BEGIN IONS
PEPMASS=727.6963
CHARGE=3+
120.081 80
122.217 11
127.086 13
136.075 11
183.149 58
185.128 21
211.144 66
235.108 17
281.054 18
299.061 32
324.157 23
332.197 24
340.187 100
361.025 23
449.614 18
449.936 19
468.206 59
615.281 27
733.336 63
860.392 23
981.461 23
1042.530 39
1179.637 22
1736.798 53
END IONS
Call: LAFLPPEPTYAFTPDETGSK [highly likely]
Chemical formula: C102H149N21O32 | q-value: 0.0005
Assignments: imm F = 120.08; imm Y = 136.08; b2 = 185.13; internal PPE = 324.16; b3 = 332.20; y7 = 733.34; y16-NH3++ = 860.39; y9 = 981.46; y16 = 1736.80

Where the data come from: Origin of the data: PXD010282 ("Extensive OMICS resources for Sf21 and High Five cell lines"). Organisms in this study: Spodoptera frugiperda and Trichoplusia ni. Peptides were generated by digestion with trypsin. Fragment m/z values are singly charged equivalents where a charge could be assigned, and as recorded otherwise.